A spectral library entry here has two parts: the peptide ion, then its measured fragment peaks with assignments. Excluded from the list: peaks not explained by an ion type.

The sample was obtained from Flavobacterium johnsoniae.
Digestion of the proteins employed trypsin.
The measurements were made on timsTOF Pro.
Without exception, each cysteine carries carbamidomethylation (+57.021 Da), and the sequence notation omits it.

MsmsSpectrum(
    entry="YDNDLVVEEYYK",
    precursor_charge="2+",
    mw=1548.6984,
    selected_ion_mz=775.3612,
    data=[(490.154, 1379, "b4-H2O"), (508.168, 2822, "b4"), (584.270, 1074, "y4-H2O"), (593.257, 1592, "a5"), (602.276, 1443, "y4"), (604.224, 881, "b5-NH3"), (621.251, 2324, "b5"), (720.321, 1308, "b6"), (731.324, 3880, "y5"), (830.393, 10000, "y6"), (929.459, 4705, "y7"), (1157.576, 2153, "y9"), (1271.613, 739, "y10")]
)
Confidence: 99%

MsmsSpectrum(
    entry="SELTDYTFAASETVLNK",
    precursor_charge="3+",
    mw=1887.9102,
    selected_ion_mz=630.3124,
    data=[(330.168, 1403, "b3"), (357.218, 931, "y3-NH3"), (422.233, 828, "y8-H2O++"), (431.216, 885, "b4"), (473.308, 3472, "y4"), (574.357, 3931, "y5"), (703.403, 5103, "y6"), (709.309, 1885, "b6"), (790.431, 5059, "y7"), (792.350, 1724, "b7-H2O"), (861.470, 10000, "y8"), (932.505, 6035, "y9"), (939.406, 2920, "b8-H2O"), (957.418, 1252, "b8"), (1061.576, 759, "y10-H2O"), (1062.570, 851, "y10-H2O isotope"), (1099.496, 1390, "b10")]
)
Confidence: 99%

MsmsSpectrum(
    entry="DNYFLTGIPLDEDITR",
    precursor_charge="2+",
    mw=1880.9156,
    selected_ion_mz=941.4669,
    data=[(365.141, 390, "a3"), (393.144, 1543, "b3"), (504.270, 384, "y4"), (540.211, 1927, "b4"), (625.296, 1177, "a5"), (633.318, 353, "y5"), (636.263, 1215, "b5-NH3"), (653.292, 3223, "b5"), (737.320, 1109, "b6-NH3"), (745.405, 328, "y13++"), (754.330, 1301, "b6"), (793.341, 4504, "b7-H2O"), (811.366, 384, "b7"), (906.446, 1270, "b8-H2O"), (924.445, 2683, "b8"), (958.485, 10000, "y8"), (1071.567, 353, "y9"), (1128.589, 2676, "y10"), (1229.634, 1779, "y11"), (1342.711, 651, "y12")]
)
Confidence: 99%

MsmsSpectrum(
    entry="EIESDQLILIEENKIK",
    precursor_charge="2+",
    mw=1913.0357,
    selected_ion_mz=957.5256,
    data=[(556.219, 1502, "b5-H2O"), (574.240, 610, "b5"), (631.375, 5258, "y5"), (684.280, 1925, "b6-H2O"), (685.276, 5917, "b6-NH3"), (760.422, 7839, "y6"), (771.936, 2911, "y13++"), (815.370, 7557, "b7"), (836.461, 6903, "y14++"), (910.448, 1878, "b8-H2O"), (928.463, 9485, "b8"), (949.025, 10000, "precursor-NH3++"), (986.595, 1549, "y8"), (1023.527, 1737, "b9-H2O"), (1041.539, 751, "b9"), (1099.657, 1925, "y9"), (1154.639, 657, "b10"), (1340.798, 1549, "y11"), (1455.844, 1127, "y12"), (1456.853, 1456, "y12 isotope")]
)
Confidence: 99%